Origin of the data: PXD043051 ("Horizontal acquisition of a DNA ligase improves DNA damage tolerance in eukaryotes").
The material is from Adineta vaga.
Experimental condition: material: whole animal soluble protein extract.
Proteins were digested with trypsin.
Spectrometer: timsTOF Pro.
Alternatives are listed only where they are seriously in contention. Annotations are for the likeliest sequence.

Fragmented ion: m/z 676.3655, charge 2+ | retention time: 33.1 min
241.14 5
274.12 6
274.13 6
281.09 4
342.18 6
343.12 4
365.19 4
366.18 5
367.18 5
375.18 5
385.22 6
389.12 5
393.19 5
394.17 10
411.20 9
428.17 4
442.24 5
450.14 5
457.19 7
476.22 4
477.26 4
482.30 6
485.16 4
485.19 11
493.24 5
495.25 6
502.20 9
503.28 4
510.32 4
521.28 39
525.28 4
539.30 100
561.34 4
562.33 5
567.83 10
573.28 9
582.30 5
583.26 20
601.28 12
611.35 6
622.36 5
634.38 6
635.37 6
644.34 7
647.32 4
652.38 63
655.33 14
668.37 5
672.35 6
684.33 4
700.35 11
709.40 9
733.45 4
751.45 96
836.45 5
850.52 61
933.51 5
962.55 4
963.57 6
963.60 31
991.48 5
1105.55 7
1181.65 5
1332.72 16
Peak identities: 385.22 (y3) | 389.12 (b4) | 393.19 (PGTH internal) | 442.24 (y4) | 482.30 (y9^2+) | 485.19 (b5-NH3) | 502.20 (b5) | 521.28 (y5-H2O) | 539.30 (y5) | 562.33 (y10^2+) | 573.28 (a6) | 601.28 (b6) | 652.38 (y6) | 672.35 (a7) | 700.35 (b7) | 751.45 (y7) | 850.52 (y8) | 963.60 (y9)
Putative peptide: GNGC(cam)LVVLPGTHK
Est. probability: 99%
Mods: carbamidomethylation on C4; Measured neutral mass: 1350.716 Da; Order not shown by the fragments: G1-G3, T11-K13